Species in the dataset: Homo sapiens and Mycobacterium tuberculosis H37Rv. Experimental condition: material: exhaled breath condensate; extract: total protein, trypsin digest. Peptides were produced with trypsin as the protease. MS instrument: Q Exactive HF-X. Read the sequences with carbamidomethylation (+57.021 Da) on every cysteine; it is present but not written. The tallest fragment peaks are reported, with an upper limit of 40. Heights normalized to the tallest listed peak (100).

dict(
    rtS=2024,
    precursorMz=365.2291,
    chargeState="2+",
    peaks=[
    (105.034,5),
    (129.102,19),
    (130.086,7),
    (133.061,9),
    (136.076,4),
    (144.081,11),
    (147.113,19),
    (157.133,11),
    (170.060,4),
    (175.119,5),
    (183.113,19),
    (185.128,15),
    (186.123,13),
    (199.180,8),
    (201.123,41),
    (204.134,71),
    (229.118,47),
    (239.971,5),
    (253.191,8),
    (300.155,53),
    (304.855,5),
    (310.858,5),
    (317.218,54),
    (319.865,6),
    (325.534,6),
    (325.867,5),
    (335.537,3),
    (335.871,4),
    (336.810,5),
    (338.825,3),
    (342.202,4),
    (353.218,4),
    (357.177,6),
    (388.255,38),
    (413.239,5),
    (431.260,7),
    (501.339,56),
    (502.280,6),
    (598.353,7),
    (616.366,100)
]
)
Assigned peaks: 616.366 = y6; 204.134 = y2; 501.339 = y5; 317.218 = y3; 300.155 = internal DLA; 229.118 = b2; 201.123 = a2; 388.255 = y4; 129.102 = y1-H2O; 147.113 = y1; 185.128 = internal LA; 186.123 = y2-H2O; 157.133 = internal LA-CO; 130.086 = y1-NH3; 598.353 = y6-H2O; 413.239 = b4; 342.202 = b3
Sequences that fit:
1. IDLALGK [low]
2. LDLALGK [very low]
The sequence fits with Ile and with Leu.
Precursor neutral mass: 728.444 Da